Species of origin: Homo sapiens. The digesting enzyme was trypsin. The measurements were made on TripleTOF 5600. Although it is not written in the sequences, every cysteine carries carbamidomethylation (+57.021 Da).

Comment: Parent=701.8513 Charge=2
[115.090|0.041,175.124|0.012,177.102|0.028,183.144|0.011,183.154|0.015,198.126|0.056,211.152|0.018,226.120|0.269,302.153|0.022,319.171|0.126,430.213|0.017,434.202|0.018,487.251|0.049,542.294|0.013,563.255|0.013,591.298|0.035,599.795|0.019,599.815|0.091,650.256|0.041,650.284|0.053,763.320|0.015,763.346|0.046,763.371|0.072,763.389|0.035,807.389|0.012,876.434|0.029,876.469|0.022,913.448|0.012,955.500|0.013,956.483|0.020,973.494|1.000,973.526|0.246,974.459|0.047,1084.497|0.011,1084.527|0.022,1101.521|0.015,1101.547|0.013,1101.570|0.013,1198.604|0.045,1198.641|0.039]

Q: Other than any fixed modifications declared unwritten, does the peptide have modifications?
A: None to report.

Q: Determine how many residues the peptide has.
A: The peptide is 13 residues long.

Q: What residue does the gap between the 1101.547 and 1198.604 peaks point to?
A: The gap comes to 97.057. The residue that fits is proline (P), residue mass 97.053.

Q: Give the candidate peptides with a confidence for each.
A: GFPQPILSEDGSR, high, 99%

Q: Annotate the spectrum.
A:
- y3, 319.171
- y4, 434.202
- y6, 650.284
- y7, 763.346
- y8, 876.434
- y9, 973.494
- y9++, 487.251
- y10, 1101.547
- y11, 1198.604
- y11++, 599.815
- b3, 302.153
- b4, 430.213
- b10, 1084.527
- y9-H2O, 955.500
- y9-NH3, 956.483
- y11-NH3++, 591.298
- a2, 177.102
- internal PQ, 226.120

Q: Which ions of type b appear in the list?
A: b3, b4 and b10.

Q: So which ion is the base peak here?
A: Identity of m/z 973.494: y9 - the last 9 residues (PILSEDGSR), charge 1+.

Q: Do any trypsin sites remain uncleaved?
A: There are none.

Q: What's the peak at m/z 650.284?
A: It is y6 at m/z 650.284: the last 6 residues (SEDGSR), charge 1+.